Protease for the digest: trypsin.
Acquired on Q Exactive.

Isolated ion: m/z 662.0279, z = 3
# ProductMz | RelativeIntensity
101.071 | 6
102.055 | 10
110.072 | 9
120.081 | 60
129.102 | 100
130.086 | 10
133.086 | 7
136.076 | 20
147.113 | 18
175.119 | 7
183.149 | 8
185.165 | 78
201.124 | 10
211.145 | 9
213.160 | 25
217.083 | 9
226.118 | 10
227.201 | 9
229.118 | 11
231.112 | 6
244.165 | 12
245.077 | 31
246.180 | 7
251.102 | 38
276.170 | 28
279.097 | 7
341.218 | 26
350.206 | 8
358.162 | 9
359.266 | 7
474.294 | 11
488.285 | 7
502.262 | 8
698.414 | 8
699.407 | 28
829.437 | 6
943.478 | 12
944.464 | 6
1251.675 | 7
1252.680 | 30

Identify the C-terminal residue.
K = lysine.

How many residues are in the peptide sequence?
It contains 17 residues.

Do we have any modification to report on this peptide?
Yes, namely deamidation on N14.

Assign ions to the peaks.
147.113 y(1) +K, 246.180 y(2) +V, 359.266 y(3) +L, 474.294 y(4) +N(deam), 699.407 y(6) +PQ, 350.206 y(6)(2+), 943.478 y(8) +DE, 1252.680 y(11) +PLV, 213.160 b(2) +VL, 829.437 b(7), 129.102 y(1)-H2O, 130.086 y(1)-NH3, 185.165 a(2), 183.149 int PL-CO, 201.124 int LD-CO, 211.145 int PL, 217.083 int DE-CO, 226.118 int PQ, 229.118 int LD, 245.077 int DE, 276.170 int FK, 358.162 int LDE, 101.071 imm. Q, 102.055 imm. E, 120.081 imm. F

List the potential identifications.
  VLDEFKPLVDEPQN(deam)LVK (prob. 98%)

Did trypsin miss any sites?
None were missed.

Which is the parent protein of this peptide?
Albumin (ALB, P49822), residues 397 to 413 (not unique: other genes encoding it, 1).

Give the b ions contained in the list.
b2 and b7.

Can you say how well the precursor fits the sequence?
Compared with the calculated m/z (662.0261), the error amounts to +2.7 ppm.